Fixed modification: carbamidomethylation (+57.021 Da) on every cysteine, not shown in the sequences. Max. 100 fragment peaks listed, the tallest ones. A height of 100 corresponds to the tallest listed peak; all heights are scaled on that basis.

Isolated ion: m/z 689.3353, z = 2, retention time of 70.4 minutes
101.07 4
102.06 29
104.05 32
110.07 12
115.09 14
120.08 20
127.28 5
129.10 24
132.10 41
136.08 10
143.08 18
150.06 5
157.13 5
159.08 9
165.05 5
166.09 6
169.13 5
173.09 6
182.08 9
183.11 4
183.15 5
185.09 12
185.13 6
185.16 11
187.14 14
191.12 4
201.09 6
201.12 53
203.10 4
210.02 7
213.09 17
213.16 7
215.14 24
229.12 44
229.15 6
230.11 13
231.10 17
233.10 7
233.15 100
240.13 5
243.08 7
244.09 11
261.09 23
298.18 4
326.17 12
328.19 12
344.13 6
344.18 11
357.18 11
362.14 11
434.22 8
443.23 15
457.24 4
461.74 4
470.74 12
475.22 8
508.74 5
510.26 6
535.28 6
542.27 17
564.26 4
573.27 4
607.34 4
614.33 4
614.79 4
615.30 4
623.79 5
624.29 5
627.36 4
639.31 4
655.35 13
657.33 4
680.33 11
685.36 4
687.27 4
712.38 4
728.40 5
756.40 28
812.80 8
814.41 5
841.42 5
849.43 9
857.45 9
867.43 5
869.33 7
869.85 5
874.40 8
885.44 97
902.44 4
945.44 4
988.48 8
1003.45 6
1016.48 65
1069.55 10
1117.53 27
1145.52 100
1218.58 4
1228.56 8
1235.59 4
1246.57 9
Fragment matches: 1145.52: b10, 233.15: y2, 885.44: b8, 1016.48: b9, 132.10: y1, 104.05: Imm-M, 102.06: Imm-E, 756.40: b7, 1117.53: a10, 215.14: y2-H2O, 261.09: internal-EM, 143.08: b2, 213.09: internal-TE-H2O, 542.27: b5, 231.10: internal-TE, 443.23: b8++, 115.09: a2, 655.35: b6, 344.18: y3-H2O, 244.09: internal-EN, 680.33: prec-H2O++, 362.14: internal-TEM, 1246.57: b11, 857.45: a8, 988.48: a9, 475.22: y4-H2O, 1228.56: b11-H2O, 434.22: b8-H2O++, 243.08: internal-EM-H2O, 233.10: internal-EM-CO, 344.13: internal-TEM-H2O, 173.09: internal-AE-CO, 201.09: internal-AE, 623.79: b11++, 867.43: b8-H2O, 508.74: b9++, 728.40: a7, 1218.58: y10-NH3, 203.10: internal-TE-CO, 627.36: a6, 573.27: b10++, 564.26: b10-H2O++, 1235.59: y10, 614.79: b11-H2O++
Best candidate: AAENRLTEMETL, confident, 99%
Mods: none | Calculated mass: 1376.6606 Da | Matched intensity: 64% | Bond coverage: 8 of 11 | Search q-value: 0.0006 | Source protein: Myosin-9 (MYH9, P35579) | Protein positions: 863-874 | Taxon: Homo sapiens | Observed mass: 1376.656 Da

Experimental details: The sample analysed here came from Homo sapiens. The sample: material: prefrontal cortex, sarkosyl-insoluble filament extract; clinical group: FTLD-TDP type C; extract: sarkosyl-insoluble, chymotrypsin digest; fraction: 1. enzyme=chymotrypsin. MS2 spectra: HCD, acquired on Q Exactive Plus.